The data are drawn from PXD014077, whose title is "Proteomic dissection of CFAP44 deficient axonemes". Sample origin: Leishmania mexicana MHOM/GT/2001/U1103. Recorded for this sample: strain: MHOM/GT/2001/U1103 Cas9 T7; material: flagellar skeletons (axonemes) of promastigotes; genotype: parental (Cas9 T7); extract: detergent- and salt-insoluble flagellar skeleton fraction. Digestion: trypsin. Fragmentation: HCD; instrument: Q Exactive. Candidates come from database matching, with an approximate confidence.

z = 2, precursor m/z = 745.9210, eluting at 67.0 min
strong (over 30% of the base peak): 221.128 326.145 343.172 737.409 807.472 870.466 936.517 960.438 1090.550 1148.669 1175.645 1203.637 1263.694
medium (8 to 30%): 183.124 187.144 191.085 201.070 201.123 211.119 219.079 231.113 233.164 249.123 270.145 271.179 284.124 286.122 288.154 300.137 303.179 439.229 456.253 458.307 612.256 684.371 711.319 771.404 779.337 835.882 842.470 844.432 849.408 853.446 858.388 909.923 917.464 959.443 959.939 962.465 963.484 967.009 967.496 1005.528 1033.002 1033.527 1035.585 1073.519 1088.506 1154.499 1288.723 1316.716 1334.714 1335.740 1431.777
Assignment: RADLVESVYGLLR (prob. 99%)
Molecular formula: C66H111N19O20
Mass error: +1.5 ppm
Explained intensity: 59%
Backbone bonds with an ion: 12 of 12
Protein match: EF-hand domain-containing protein (LMXM_19_0340, E9ARY6)
Protein positions: 293-305
Order not fixed by the main ion series: none
Peak annotations:
b2-NH3+: 211.119
y2-NH3+: 271.179
b3-NH3+: 326.145
b3+: 343.172
b4-NH3+: 439.229
b4+: 456.253
y4+: 458.307
b6+: 684.371
p-NH3++: 737.409
b7+: 771.404
y7+: 807.472
a8+: 842.470
b8-NH3+: 853.446
b8+: 870.466
y8+: 936.517
b9+: 1033.527
y9+: 1035.585
b10-NH3+: 1073.519
b10+: 1090.550
y10+: 1148.669
a11+: 1175.645
b11+: 1203.637
y11+: 1263.694
a12+: 1288.723
b12+: 1316.716
y12+: 1334.714